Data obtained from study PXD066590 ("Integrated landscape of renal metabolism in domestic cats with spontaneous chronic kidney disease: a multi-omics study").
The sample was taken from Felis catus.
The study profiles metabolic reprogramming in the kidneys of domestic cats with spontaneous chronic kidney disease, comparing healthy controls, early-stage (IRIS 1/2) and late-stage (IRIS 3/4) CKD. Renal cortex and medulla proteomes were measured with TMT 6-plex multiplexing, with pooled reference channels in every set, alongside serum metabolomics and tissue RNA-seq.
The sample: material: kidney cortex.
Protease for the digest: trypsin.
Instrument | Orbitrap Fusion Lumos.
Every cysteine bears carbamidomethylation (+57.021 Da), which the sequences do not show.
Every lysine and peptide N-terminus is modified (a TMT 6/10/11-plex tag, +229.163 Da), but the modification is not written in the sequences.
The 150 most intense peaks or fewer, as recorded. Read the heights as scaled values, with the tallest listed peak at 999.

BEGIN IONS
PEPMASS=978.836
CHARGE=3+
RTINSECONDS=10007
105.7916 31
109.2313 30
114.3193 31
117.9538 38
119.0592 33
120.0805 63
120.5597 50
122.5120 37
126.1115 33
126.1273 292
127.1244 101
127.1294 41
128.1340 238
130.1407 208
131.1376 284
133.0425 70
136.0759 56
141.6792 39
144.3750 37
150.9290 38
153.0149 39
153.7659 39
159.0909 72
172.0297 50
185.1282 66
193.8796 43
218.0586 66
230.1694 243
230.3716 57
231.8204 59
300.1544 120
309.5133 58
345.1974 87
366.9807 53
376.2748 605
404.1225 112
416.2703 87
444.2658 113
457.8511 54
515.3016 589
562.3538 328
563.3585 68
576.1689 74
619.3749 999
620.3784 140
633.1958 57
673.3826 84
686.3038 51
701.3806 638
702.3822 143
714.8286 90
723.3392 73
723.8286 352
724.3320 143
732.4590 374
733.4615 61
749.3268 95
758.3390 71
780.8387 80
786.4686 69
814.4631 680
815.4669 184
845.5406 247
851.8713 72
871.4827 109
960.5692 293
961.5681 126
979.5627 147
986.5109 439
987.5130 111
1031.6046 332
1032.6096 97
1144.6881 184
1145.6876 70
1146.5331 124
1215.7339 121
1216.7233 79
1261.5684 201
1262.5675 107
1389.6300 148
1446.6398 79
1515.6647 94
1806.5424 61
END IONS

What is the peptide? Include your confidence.
1. DVAWLGDCDQGCLALADLLGWK 99%

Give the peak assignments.
376.2748: y1+, 562.3538: y2+, 619.3749: y3+, 732.4590: y4+, 845.5406: y5+, 960.5692: y6+, 1031.6046: y7+, 1144.6881: y8+, 1215.7339: y9+, 345.1974: b1+, 444.2658: b2+, 515.3016: b3+, 701.3806: b4+, 814.4631: b5+, 871.4827: b6+, 986.5109: b7+, 1146.5331: b8+, 1261.5684: b9+, 1389.6300: b10+, 1446.6398: b11+, 416.2703: a2+, 673.3826: a4+, 786.4686: a5+, 185.1282: internal-LA, 218.0586: internal-GC, 300.1544: internal-LAD, 404.1225: internal-CDQ, 133.0425: imm. C(cam), 159.0909: imm. W, 230.1694: whole tag, 126.1273: reporter, 127.1244: reporter, 127.1294: reporter, 128.1340: reporter, 130.1407: reporter, 131.1376: reporter, 563.3585: y2+ iso1, 620.3784: y3+ iso1, 702.3822: b4+ iso1, 733.4615: y4+ iso1, 815.4669: b5+ iso1, 961.5681: y6+ iso1, 987.5130: b7+ iso1, 1032.6096: y7+ iso1, 1145.6876: y8+ iso1, 1262.5675: b9+ iso1

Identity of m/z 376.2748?
The ion y1+ gives the peak at m/z 376.2748; it corresponds to the last residue (K), charge 1+.